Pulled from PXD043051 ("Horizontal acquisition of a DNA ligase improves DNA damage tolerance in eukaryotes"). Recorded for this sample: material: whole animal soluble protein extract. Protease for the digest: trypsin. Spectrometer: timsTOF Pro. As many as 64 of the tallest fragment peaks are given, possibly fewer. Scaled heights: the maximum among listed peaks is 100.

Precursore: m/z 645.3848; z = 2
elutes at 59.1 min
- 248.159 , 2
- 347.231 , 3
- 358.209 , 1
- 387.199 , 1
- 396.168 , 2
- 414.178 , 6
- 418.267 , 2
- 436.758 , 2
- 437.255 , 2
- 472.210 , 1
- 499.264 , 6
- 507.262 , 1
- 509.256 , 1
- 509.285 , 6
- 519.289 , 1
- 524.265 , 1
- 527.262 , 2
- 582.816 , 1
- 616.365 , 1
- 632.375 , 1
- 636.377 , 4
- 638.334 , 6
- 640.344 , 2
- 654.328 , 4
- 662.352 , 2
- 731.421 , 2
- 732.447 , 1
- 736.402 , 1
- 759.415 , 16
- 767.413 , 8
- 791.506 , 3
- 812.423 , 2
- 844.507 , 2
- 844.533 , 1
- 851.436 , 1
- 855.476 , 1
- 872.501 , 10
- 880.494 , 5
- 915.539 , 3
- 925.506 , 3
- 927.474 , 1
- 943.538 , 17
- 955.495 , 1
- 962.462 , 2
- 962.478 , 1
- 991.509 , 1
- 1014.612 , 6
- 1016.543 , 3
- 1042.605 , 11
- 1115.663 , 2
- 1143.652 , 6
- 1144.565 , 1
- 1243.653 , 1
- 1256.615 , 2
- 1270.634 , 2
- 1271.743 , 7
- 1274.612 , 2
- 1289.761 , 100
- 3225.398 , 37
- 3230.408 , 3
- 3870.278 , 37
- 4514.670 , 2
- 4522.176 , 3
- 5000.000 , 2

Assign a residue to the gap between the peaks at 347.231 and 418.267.
A gap of 71.036 fits alanine (A), residue mass 71.037.

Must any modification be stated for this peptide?
None.

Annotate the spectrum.
y2 at 248.159, y3 at 347.231, y4 at 418.267, b7^2 at 436.758, b7^2 M+1 at 437.255, b4 at 499.264, precursor-18^2 at 636.377, a6 at 731.421, b6 at 759.415, y7 at 791.506, a7 at 844.507, b7-17 at 855.476, b7 at 872.501, a8 at 915.539, b8 at 943.538, a9 at 1014.612, b9 at 1042.605, a10 at 1115.663, b10 at 1143.652, precursor at 1289.761

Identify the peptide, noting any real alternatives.
RLNDFLLAVTK, probability 99%

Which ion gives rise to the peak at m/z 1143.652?
mz=1143.652; ion=b10; description=the first 10 residues (RLNDFLLAVT), charge 1+

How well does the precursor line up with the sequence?
The calculated m/z is 645.3824, so the error is +3.7 ppm.

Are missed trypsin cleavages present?
Cleavage did not occur after R1; the total is 1.